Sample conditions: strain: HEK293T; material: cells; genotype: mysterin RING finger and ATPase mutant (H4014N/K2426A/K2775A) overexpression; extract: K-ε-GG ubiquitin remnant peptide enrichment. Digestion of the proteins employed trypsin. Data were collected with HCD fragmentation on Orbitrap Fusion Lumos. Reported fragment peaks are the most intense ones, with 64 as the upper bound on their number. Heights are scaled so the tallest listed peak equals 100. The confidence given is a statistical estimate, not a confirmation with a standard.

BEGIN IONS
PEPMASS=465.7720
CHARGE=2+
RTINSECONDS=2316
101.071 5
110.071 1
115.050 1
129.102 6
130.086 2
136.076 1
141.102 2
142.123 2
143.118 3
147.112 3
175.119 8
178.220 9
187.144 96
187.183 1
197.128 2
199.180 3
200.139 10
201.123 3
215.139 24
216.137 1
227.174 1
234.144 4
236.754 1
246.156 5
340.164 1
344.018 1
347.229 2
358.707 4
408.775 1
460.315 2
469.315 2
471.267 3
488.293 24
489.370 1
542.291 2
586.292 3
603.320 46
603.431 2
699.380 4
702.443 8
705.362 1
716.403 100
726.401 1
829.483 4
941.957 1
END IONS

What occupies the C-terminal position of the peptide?
R, that is, arginine.

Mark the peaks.
y1 (175.12); y2 (246.16); y3 (488.29); y4 (603.32); y5 (716.40); y5^2 (358.71); y6 (829.48); b2 (215.14); y3-17 (471.27); y4-17 (586.29); y5-17 (699.38); b2-18 (197.13); a2 (187.14); internal-LI-28 (199.18); internal-LI (227.17); internal-IDK(+114.04)A (542.29)

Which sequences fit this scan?
TLIDK(+114.04)AR
Probability: 0.99
Other possibilities: none